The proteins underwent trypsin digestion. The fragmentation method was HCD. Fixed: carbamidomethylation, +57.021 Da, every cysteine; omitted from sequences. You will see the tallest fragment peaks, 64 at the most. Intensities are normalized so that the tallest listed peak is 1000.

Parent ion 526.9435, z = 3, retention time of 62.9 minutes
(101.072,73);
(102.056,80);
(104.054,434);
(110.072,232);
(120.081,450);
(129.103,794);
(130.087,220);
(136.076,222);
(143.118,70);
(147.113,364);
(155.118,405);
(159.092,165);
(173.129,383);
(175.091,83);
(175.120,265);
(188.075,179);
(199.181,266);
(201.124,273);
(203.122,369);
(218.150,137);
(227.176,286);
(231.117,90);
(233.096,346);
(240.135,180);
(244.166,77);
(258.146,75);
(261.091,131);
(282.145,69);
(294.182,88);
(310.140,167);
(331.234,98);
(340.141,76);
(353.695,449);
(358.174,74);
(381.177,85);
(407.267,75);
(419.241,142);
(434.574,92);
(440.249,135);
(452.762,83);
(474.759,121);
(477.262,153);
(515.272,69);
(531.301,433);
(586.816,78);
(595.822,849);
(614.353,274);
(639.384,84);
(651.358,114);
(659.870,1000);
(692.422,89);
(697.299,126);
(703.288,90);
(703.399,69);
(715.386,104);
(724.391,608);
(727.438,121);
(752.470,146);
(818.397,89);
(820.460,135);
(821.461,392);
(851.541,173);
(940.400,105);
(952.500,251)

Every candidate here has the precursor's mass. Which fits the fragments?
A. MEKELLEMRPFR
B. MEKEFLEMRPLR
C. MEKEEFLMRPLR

Answer: A (MEKELLEMRPFR).

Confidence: near certain, 99%
Marked peaks:
102.056: imm. E
104.054: imm. M
120.081: imm. F
175.120: y1
199.181: LL-CO internal
227.176: LL internal
233.096: a2
240.135: EK-H2O internal
258.146: EK internal
261.091: b2
353.695: y5 2+
419.241: y3
440.249: y10 3+
474.759: y7 2+
531.301: y8 2+
586.816: y9-H2O 2+
595.822: y9 2+
651.358: y10-NH3 2+
659.870: y10 2+
715.386: y11-H2O 2+
724.391: y11 2+
818.397: y6-NH3